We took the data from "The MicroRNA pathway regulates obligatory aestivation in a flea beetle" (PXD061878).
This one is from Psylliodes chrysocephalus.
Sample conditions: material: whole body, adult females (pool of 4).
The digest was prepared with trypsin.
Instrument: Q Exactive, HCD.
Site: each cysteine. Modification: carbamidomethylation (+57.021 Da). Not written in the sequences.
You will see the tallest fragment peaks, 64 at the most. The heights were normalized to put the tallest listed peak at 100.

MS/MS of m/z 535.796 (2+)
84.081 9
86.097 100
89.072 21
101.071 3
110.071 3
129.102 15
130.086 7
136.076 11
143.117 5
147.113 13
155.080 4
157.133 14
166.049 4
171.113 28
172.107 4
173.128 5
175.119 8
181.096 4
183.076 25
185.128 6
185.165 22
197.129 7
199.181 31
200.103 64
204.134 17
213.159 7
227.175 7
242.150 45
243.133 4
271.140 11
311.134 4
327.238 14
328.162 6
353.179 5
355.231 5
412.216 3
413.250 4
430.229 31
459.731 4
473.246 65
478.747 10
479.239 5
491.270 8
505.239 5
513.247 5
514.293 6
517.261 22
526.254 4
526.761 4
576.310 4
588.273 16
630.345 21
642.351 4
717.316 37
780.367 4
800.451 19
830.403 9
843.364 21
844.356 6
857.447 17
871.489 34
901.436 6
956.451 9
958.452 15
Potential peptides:
#1 AQAGIISPEGK [very strong]
Molecular formula: C46H79N13O16
Theoretical neutral mass: 1069.5768 Da
Matched intensity: 57%
Backbone bonds with an ion: 8 of 10
Protein: Nidogen (PSYICH_LOCUS5710, A0A9P0GBN4)
Location: 203-213
Precursor neutral mass: 1069.577 Da
Order not fixed by the main ion series: A1-Q2, P8-E9
Peak labels:
84.081 9 imm. K-NH3
86.097 100 imm. L/I
89.072 21 n/a
101.071 3 imm. Q
110.071 3 n/a
129.102 15 y(1)-H2O+
130.086 7 y(1)-NH3+
136.076 11 n/a
143.117 5 GI-CO internal
147.113 13 y(1)+
155.080 4 n/a
157.133 14 n/a
166.049 4 n/a
171.113 28 GI internal
172.107 4 a(2)+
173.128 5 n/a
175.119 8 n/a
181.096 4 n/a
183.076 25 b(2)-NH3+
185.128 6 n/a
185.165 22 n/a
197.129 7 n/a
199.181 31 II-CO internal
200.103 64 b(2)+
204.134 17 y(2)+
213.159 7 n/a
227.175 7 II internal
242.150 45 AGI internal
243.133 4 n/a
271.140 11 b(3)+
311.134 4 b(4)-NH3+
327.238 14 n/a
328.162 6 b(4)+
353.179 5 n/a
355.231 5 AGII internal
412.216 3 y(4)-H2O+
413.250 4 n/a
430.229 31 y(4)+
459.731 4 n/a
473.246 65 n/a
478.747 10 n/a
479.239 5 n/a
491.270 8 y(10)-H2O++
505.239 5 n/a
513.247 5 n/a
514.293 6 n/a
517.261 22 y(5)+
526.254 4 n/a
526.761 4 n/a
576.310 4 n/a
588.273 16 n/a
630.345 21 y(6)+
642.351 4 n/a
717.316 37 n/a
780.367 4 n/a
800.451 19 y(8)+
830.403 9 n/a
843.364 21 n/a
844.356 6 n/a
857.447 17 n/a
871.489 34 y(9)+
901.436 6 n/a
956.451 9 n/a
958.452 15 n/a